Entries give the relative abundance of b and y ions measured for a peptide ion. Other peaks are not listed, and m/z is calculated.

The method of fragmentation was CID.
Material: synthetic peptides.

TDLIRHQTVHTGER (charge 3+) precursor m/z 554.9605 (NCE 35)
<peaks>
    175.1190	0.040 "y_1"
    217.0819	0.050 "b_2"
    300.1484	0.110 "y_5(2+)"
    330.1660	0.040 "b_3"
    349.6826	0.020 "y_6(2+)"
    361.1830	0.080 "y_3"
    368.7086	0.020 "b_6(2+)"
    400.2065	0.020 "y_7(2+)"
    432.7379	0.160 "b_7(2+)"
    443.2500	0.010 "b_4"
    462.2307	0.250 "y_4"
    464.2358	0.040 "y_8(2+)"
    483.2618	1.000 "b_8(2+)"
    532.7653	0.250 "y_9(2+)"
    599.3511	0.460 "b_5"
    601.3254	0.160 "b_10(2+)"
    610.8158	0.110 "y_10(2+)"
    651.8493	0.040 "b_11(2+)"
    667.3578	0.160 "y_11(2+)"
    680.3600	0.020 "b_12(2+)"
    698.3580	0.120 "y_6"
    723.8998	0.400 "y_12(2+)"
    736.4100	0.180 "b_6"
    744.8813	0.170 "b_13(2+)"
    781.4133	0.120 "y_13(2+)"
    799.4057	0.110 "y_7"
    864.4686	0.030 "b_7"
    927.4643	0.020 "y_8"
    965.5163	0.020 "b_8"
    1064.5232	0.080 "y_9"
</peaks>

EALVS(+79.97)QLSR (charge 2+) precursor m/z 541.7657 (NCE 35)
<peaks>
    175.1190	0.210 "y_1"
    201.0870	0.100 "b_2"
    252.1505	0.020 "y_4(2+)"
    262.1510	0.420 "y_2"
    314.1711	0.220 "b_3"
    335.6496	0.010 "y_5(2+)"
    375.2350	0.220 "y_3"
    385.1838	0.450 "y_6(2+)"
    413.2395	0.800 "b_4"
    441.7259	0.540 "y_7(2+)"
    477.2444	0.140 "y_8(2+)"
    503.2936	0.110 "y_4"
    580.2378	0.040 "b_5"
    670.2920	1.000 "y_5"
    708.2964	0.090 "b_6"
    769.3604	0.320 "y_6"
    821.3804	0.090 "b_7"
    882.4445	0.130 "y_7"
    953.4816	0.060 "y_8"
</peaks>

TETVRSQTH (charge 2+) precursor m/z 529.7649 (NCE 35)
<peaks>
    156.0768	0.320 "y_1"
    231.0975	0.190 "b_2"
    257.1244	0.110 "y_2"
    314.6617	0.090 "y_5(2+)"
    332.1452	0.060 "b_3"
    337.6770	0.020 "b_6(2+)"
    364.1959	0.020 "y_6(2+)"
    385.1830	0.070 "y_3"
    401.7063	0.020 "b_7(2+)"
    414.7198	0.740 "y_7(2+)"
    431.2137	0.030 "b_4"
    452.2302	0.070 "b_8(2+)"
    472.2150	0.260 "y_4"
    479.2411	0.130 "y_8(2+)"
    587.3148	0.190 "b_5"
    628.3162	0.220 "y_5"
    674.3468	0.070 "b_6"
    727.3846	0.160 "y_6"
    802.4053	0.370 "b_7"
    828.4323	0.500 "y_7"
    903.4531	1.000 "b_8"
    957.4749	0.010 "y_8"
</peaks>

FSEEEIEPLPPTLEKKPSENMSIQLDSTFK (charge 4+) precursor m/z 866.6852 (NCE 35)
<peaks>
    482.2609	0.020 "y_4"
    493.1929	0.030 "b_4"
    597.2878	0.020 "y_5"
    622.2355	0.040 "b_5"
    623.3278	0.020 "b_16(3+)"
    699.0295	0.030 "y_18(3+)"
    710.3719	0.040 "y_6"
    735.3196	0.060 "b_6"
    765.0630	0.020 "y_20(3+)"
    765.7179	0.030 "b_20(3+)"
    797.4139	1.000 "y_21(3+)"
    798.8823	0.160 "y_14(2+)"
    835.1086	0.090 "y_22(3+)"
    838.4305	0.080 "y_7"
    910.4737	0.440 "y_24(3+)"
    918.7896	0.030 "b_24(3+)"
    926.9773	0.030 "y_16(2+)"
    934.4880	0.010 "b_16(2+)"
    948.1684	0.430 "y_25(3+)"
    951.5146	0.030 "y_8"
    956.4843	0.010 "b_25(3+)"
    961.4149	0.020 "b_8"
    991.1826	0.200 "y_26(3+)"
    991.4986	0.150 "y_17(2+)"
    1034.1968	0.120 "y_27(3+)"
    1038.5466	0.030 "y_9"
    1048.0406	0.010 "y_18(2+)"
    1057.5198	0.020 "b_28(3+)"
    1074.4990	0.070 "b_9"
    1077.2111	0.120 "y_28(3+)"
    1098.5645	0.020 "y_19(2+)"
    1106.2217	0.040 "y_29(3+)"
    1147.0908	0.050 "y_20(2+)"
    1148.0731	0.050 "b_20(2+)"
    1195.6172	0.180 "y_21(2+)"
    1300.6857	0.040 "y_23(2+)"
    1313.6515	0.020 "b_23(2+)"
</peaks>